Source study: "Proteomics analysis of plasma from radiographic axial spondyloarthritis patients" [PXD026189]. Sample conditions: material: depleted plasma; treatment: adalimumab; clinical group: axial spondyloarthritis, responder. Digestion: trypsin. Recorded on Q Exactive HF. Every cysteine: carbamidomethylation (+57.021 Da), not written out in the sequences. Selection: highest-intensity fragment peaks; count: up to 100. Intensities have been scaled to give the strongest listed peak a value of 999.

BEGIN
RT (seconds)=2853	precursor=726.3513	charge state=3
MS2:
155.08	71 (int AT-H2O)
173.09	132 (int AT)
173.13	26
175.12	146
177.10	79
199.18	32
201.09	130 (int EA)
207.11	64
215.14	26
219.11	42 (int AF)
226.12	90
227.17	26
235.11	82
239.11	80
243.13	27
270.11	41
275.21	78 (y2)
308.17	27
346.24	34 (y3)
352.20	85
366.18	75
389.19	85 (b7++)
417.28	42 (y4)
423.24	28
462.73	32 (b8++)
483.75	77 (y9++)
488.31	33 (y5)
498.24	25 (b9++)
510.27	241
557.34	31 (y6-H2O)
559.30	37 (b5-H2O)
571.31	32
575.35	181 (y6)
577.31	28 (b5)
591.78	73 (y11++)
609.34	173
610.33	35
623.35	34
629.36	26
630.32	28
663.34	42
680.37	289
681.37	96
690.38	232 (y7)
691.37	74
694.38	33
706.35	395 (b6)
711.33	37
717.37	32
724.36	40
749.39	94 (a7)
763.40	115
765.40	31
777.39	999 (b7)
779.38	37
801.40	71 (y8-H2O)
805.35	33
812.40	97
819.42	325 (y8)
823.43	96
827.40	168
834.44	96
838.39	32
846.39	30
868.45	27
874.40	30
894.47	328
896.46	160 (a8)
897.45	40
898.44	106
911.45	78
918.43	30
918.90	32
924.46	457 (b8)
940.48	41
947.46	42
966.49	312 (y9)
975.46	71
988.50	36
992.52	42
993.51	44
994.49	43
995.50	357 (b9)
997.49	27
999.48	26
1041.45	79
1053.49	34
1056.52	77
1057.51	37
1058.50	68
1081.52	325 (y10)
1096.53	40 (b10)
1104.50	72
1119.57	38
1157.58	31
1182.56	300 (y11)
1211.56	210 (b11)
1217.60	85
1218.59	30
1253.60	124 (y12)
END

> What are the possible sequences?
* RLYGSEAFATDFQ[Deamidated]DSAAAKK [0.98]

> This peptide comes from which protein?
Alpha-1-antichymotrypsin (SERPINA3, P01011), residues 159 to 178.